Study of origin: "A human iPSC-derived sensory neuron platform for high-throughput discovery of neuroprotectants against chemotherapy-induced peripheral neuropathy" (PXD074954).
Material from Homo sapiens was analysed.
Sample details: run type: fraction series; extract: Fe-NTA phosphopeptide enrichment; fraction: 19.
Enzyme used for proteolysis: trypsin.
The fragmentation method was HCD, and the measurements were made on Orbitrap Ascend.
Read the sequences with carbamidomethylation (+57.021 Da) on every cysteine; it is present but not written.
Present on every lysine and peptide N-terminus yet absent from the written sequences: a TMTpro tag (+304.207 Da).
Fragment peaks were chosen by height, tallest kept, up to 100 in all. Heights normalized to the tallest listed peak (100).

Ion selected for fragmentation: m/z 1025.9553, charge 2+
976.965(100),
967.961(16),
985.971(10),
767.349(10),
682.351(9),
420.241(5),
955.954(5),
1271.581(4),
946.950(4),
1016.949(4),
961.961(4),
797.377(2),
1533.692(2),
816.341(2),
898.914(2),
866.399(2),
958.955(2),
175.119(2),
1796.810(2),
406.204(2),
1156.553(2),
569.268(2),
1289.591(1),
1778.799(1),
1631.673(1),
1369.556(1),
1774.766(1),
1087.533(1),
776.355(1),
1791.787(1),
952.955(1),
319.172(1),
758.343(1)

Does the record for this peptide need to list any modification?
Yes, as follows: phosphorylation on S8.

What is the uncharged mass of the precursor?
2049.896 Da, the result of (m/z minus 1.00728) times 2.

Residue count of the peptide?
15 amino acid residues.

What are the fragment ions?
  175.119 y_1
  319.172 y_3
  406.204 y_4
  569.268 y_5
  682.351 y_6
  797.377 y_7
  1631.673 y_14
  816.341 y_14^2+
  420.241 b_1
  1087.533 b_7
  1369.556 b_9
  866.399 y_8-H3PO4
  1533.692 y_14-H3PO4
  767.349 y_14-H3PO4^2+
  1156.553 b_8-H3PO4
  1271.581 b_9-H3PO4
  1778.799 b_14-H3PO4
  976.965 p-H3PO4^2+
  1016.949 p-H2O^2+

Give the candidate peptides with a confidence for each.
DSYSSSRS(ph)DLYSSGR
Conf.: 95%